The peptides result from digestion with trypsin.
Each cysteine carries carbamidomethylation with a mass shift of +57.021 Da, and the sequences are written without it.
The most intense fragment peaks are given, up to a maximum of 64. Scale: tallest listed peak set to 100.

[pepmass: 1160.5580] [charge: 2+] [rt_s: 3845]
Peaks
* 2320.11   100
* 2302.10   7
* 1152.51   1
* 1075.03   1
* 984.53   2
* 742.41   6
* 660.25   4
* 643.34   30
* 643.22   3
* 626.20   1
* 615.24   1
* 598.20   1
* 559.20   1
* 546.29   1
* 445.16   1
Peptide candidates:
- GNTGDNTPAMIYTEIVPGDQVK: 90%
Mods: none
Formula: C99H158N26O36S
Calculated monoisotopic mass: 2319.1053 Da
Error: -1.6 ppm
Observed mass: 2319.101 Da
Order taken from the database: G1-N2, T3-D5, P8-T13, E14-I15, G18-K22
Ions assigned:
445.16 b5
546.29 y5
559.20 b6
643.22 b7-NH3
643.34 y6
660.25 b7
742.41 y7
984.53 y9
1075.03 y20++
2320.11 p